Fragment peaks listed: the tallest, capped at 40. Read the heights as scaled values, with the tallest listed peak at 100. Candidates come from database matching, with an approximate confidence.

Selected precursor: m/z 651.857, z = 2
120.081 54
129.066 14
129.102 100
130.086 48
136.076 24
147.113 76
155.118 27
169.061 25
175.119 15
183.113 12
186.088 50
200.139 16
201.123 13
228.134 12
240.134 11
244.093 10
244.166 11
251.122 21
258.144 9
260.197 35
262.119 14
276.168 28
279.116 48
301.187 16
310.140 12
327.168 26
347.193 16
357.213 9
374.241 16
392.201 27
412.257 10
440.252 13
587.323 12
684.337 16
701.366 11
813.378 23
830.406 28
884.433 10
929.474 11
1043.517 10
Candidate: (+26.02)-KGDIFNEVNIK - moderate, 80%
Measured neutral mass: 1301.699 Da
Peaks accounted for:
120.081  immonium F
129.102  y1-H2O
130.086  y1-NH3
147.113  y1
155.118  b1
200.139  internal-NI-CO
228.134  internal-NI
244.093  internal-NE
260.197  y2
262.119  internal-FN
310.140  b3-NH3
327.168  b3
357.213  y3-NH3
374.241  y3
412.257  a4
440.252  b4
587.323  b5
684.337  b6-NH3
701.366  b6
813.378  b7-NH3
830.406  b7
929.474  b8
1043.517  b9

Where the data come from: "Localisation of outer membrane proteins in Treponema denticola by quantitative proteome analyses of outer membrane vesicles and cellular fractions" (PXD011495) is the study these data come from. The origin of the sample is Treponema denticola ATCC 35405. Experimental condition: strain: ATCC 35405. Digestion protease: trypsin. Acquisition details: instrument Q Exactive, fragmentation HCD.